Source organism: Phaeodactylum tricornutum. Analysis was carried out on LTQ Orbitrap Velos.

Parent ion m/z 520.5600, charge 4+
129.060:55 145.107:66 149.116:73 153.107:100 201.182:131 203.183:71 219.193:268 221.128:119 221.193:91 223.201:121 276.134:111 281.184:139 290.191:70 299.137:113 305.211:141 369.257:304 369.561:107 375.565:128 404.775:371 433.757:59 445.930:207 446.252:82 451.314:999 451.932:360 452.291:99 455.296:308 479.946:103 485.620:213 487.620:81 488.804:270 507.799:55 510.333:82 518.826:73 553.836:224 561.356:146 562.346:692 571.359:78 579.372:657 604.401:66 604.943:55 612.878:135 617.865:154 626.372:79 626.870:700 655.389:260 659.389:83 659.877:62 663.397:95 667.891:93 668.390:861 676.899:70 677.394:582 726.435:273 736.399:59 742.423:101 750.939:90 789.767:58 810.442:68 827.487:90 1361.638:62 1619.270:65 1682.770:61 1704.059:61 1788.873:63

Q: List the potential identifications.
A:
1) (itraq8)-K(itraq8)ATQSQTFQK(itraq8), probability 99%

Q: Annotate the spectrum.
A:
  276.134 internal FQ
  290.191 y2^2+
  305.211 tag ion
  369.257 b1^2+
  404.775 b2^2+
  451.314 y1
  455.296 b3^2+
  553.836 b5-H2O^2+
  561.356 y2-H2O
  562.346 y2-NH3
  579.372 y2
  617.865 b6-H2O^2+
  626.870 b6^2+
  668.390 b7-H2O^2+
  677.394 b7^2+
  726.435 y3
  742.423 b8-NH3^2+
  827.487 y4

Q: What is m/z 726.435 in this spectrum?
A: The ion at m/z 726.435 is y3, corresponding to the last 3 residues (FQK), charge 1+.

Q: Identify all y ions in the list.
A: y1, y2, y3 and y4.

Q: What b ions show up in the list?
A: b1, b2, b3, b6 and b7.

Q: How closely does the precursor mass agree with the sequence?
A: Theory gives m/z 520.5636; the error is then -6.9 ppm.